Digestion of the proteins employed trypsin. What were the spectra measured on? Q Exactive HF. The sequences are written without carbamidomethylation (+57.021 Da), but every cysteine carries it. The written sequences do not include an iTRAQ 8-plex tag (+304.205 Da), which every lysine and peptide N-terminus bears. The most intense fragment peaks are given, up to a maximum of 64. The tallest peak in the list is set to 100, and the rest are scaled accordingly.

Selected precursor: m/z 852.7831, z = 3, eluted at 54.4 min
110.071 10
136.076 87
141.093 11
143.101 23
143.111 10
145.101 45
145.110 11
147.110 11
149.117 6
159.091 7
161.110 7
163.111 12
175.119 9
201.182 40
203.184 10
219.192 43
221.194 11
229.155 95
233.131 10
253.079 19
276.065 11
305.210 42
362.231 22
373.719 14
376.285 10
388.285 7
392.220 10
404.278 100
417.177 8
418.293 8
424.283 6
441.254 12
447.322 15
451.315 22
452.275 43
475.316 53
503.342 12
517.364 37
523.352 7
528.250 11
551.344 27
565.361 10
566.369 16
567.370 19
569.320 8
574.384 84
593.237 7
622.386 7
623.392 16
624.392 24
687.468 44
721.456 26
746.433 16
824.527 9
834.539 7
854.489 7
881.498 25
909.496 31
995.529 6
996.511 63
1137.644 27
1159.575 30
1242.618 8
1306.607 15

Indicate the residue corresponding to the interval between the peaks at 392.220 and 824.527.
The separation is 432.307, consistent with lysine (K) with an iTRAQ 8-plex tag at residue mass 432.300.

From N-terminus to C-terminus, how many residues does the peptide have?
A total of 16 residues.

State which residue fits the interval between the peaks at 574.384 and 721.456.
Gap: 147.072 | Match: phenylalanine (F) | Residue mass: 147.068

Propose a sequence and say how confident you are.
VLGFCDYM[Oxidation]LPTDKYPL
How sure: 0.99

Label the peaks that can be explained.
136.076: imm Y, 229.155: y2, 276.065: int. CD, 305.210: tag ion, 376.285: a1, 392.220: y3, 404.278: b1, 517.364: b2, 569.320: y7^2+, 574.384: b3, 721.456: b4, 746.433: int. PTDK, 824.527: y4, 881.498: b5, 909.496: int. PTDKY, 996.511: b6, 1137.644: y7, 1159.575: b7, 1242.618: b8-CH4SO, 1306.607: b8

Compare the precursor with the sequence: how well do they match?
The deviation from the calculated m/z of 852.7828 is +0.4 ppm.

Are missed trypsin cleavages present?
1, located after K13.